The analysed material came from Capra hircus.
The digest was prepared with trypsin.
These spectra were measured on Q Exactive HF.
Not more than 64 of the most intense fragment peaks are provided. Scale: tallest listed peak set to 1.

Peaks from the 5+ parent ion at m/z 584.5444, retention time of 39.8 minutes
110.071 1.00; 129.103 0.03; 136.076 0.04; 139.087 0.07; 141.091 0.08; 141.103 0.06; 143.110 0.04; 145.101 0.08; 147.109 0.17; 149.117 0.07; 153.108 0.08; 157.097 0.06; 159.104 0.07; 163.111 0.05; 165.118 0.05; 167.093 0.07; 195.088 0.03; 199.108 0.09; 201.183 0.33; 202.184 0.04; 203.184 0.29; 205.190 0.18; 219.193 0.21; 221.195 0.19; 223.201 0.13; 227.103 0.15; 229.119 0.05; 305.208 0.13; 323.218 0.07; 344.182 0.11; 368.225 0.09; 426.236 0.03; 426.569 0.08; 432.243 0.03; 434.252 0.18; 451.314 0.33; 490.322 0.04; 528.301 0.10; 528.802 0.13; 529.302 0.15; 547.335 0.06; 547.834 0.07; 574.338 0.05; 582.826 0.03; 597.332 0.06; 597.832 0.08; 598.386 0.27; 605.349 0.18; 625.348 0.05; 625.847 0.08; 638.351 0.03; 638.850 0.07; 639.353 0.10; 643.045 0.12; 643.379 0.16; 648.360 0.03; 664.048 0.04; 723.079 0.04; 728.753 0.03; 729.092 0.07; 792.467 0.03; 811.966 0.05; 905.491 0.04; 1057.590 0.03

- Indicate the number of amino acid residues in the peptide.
  The peptide has 15 residues.

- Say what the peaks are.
  - 110.071: imm H
- 451.314: y(1)+
- 598.386: y(2)+
- 605.349: b(5)++
- 434.252: b(1)+
- 643.379: b(9)+++ M+1
- 643.045: b(9)+++
- 368.225: y(3)++
- 729.092: b(12)+++ M+1
- 547.834: b(4)++
- 547.335: b(2)+
- 490.322: b(3)++
- 728.753: b(12)+++
- 792.467: y(4)+
- 582.826: y(8)++

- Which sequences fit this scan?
  (itraq8)-ELK(itraq8)DDLK(itraq8)GDLSGHFK(itraq8) - 0.99

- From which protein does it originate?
  Annexin (ANXA3, A0A8C2NM08), residues 94 to 108.

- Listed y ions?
  y1, y2, y3, y4 and y8.

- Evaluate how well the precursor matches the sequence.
  The calculated m/z equals 584.5462; accordingly, the error equals -3.1 ppm.

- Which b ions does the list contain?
  b1, b2, b3, b4, b5, b9 and b12.